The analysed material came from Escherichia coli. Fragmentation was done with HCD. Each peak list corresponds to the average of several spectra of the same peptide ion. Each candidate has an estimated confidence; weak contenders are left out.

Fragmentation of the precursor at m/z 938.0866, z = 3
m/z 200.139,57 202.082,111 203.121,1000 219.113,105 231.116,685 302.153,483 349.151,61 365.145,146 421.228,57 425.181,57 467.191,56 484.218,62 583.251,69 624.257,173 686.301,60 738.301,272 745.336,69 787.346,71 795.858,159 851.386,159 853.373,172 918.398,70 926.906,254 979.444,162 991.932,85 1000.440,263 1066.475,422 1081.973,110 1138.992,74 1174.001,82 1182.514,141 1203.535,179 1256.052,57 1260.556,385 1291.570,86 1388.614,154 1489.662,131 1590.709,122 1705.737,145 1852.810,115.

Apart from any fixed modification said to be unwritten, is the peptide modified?
Reportable modification: yes; carbamidomethylation on C21 and dioxidation on R24.

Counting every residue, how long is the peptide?
The peptide has 24 residues.

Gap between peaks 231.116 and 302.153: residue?
The spacing comes out at 71.037. That corresponds to alanine (A), residue mass 71.037.

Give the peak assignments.
y5 624.257, y6 738.301, y7 851.386, y8 979.444, y9 1066.475, y10 1203.535, y11 1260.556, y12 1388.614, y13 1489.662, y13 2+ 745.336, y14 1590.709, y14 2+ 795.858, y15 1705.737, y15 2+ 853.373, y16 1852.810, y16 2+ 926.906, y17 2+ 1000.440, y18 2+ 1081.973, y19 2+ 1138.992, y20 2+ 1182.514, y21 2+ 1256.052, y22 2+ 1291.570, b2 231.116, b3 302.153, y12-NH3 2+ 686.301, y14-NH3 2+ 787.346, y16-NH3 2+ 918.398, y17-NH3 2+ 991.932, y20-NH3 2+ 1174.001, a2 203.121, internal SN 202.082, internal AF 219.113, internal FSN 349.151, internal SNY 365.145, internal NYF 425.181

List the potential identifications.
MVAFSNYFFDTTQGHSQINGC(cam)TVR(diox)
Posterior probability: 99%

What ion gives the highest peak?
Assignment for m/z 203.121: a2, i.e. the first 2 residues (MV), charge 1+, minus CO.